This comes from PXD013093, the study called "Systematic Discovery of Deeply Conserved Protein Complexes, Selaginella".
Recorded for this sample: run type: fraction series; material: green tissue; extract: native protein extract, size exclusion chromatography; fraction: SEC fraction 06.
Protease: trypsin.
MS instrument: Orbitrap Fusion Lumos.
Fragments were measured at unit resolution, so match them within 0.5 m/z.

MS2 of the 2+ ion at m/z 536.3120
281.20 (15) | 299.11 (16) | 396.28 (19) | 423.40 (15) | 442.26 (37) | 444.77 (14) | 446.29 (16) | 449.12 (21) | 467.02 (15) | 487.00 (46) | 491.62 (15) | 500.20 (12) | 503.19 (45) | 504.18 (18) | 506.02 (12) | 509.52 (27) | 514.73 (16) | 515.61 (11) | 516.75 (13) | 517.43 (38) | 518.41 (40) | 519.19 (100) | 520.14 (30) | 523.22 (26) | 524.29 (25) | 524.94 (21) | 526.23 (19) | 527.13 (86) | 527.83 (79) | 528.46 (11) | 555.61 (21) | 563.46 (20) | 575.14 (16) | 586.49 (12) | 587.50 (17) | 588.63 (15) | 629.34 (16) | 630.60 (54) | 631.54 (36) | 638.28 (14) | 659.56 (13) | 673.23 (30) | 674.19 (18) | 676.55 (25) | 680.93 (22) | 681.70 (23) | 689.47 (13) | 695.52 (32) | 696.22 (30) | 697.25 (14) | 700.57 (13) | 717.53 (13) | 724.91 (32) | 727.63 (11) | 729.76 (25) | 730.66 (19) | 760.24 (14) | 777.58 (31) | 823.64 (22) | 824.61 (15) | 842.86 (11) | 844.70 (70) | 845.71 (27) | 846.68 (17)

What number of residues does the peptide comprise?
10 residues.

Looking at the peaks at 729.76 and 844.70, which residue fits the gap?
The spacing comes out at 114.94. That corresponds to aspartate (D), residue mass 115.03.

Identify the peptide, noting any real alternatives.
1. NLDVLATGLR (99%)

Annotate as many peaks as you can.
y5+ 517.43
y6+ 630.60
y7+ 729.76
y8+ 844.70
b4+ 442.26
b7+ 727.63
precursor-H2O++ 527.13
y8+ 13C 845.71

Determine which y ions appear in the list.
y5, y6, y7 and y8.